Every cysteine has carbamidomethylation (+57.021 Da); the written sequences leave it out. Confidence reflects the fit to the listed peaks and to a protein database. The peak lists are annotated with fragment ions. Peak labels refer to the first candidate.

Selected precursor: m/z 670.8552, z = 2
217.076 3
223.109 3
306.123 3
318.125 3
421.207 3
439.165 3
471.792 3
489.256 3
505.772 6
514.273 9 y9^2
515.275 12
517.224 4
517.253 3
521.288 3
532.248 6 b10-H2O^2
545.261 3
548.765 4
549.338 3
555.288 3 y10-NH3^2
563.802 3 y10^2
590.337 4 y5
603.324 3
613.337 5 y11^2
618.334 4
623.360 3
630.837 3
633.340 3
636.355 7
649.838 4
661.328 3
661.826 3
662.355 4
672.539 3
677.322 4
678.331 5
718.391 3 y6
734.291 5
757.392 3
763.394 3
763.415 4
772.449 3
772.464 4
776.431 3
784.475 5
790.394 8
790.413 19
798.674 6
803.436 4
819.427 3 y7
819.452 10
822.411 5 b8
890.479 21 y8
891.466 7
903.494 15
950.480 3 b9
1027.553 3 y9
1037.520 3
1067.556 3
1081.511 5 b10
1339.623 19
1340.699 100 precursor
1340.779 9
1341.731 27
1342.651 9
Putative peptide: DVVHATQAQMLK (prob. 99%)
Monoisotopic mass: 1339.6918 Da
Matched intensity: 38%
Order not fixed by the main ion series: L11-K12

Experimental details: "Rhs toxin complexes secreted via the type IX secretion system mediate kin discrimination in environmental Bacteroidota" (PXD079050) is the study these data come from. The material is from Chryseobacterium nematophagum. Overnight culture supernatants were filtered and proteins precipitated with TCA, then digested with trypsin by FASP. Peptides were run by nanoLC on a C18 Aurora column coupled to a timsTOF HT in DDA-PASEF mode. Sample conditions: material: culture supernatant (secreted proteins); genotype: wild type; time: overnight culture; extract: TCA precipitation. The digest was prepared with trypsin. The measurements were made on timsTOF HT.